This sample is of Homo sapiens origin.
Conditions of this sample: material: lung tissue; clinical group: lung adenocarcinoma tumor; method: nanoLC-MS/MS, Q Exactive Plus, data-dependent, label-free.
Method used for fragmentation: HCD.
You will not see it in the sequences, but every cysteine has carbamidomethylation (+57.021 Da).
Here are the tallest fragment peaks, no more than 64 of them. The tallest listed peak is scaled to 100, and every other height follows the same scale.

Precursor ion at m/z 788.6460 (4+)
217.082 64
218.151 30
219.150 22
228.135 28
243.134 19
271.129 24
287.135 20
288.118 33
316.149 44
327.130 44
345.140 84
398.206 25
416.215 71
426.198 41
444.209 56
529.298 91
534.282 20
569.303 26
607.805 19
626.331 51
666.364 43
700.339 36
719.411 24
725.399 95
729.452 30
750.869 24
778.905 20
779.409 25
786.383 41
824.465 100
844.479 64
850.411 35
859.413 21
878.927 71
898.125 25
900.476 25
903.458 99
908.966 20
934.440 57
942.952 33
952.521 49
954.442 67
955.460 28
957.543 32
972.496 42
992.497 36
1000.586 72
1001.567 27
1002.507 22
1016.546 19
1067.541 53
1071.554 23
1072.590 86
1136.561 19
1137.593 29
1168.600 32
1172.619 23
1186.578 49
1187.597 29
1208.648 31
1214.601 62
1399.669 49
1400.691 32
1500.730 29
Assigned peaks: 903.458 (y26^3), 529.298 (y5), 345.140 (b4), 416.215 (a5), 878.927 (y17^2), 954.442 (y8), 217.082 (b2), 1214.601 (y10), 934.440 (y18-NH3^2), 444.209 (b5), 1067.541 (y9), 626.331 (int. PPGLFN), 1399.669 (y12), 327.130 (b4-H2O), 666.364 (y6), 786.383 (y14^2), 426.198 (b5-H2O), 992.497 (y19^2), 700.339 (y12^2), 850.411 (y16^2), 288.118 (b3), 942.952 (y18^2), 1168.600 (b12), 218.151 (y2), 1500.730 (y13), 228.135 (int. VQ), 750.869 (y13^2), 287.135 (int. TGQ), 607.805 (y10^2)
Sequences that fit:
1. SEAGVPPGLFNVVQGGAATGQFLCQHPDVAK (prob. 0.99)
Mods: only the fixed ones
Monoisotopic mass: 3150.5557 Da
Error: -0.2 ppm
Intensity explained: 53%
Backbone bonds with an ion: 17 of 30
Residues whose order the peaks leave open: S1-E2, P6-V12, G16-A17, G20-Q21, C24-Q25, P27-V29, A30-K31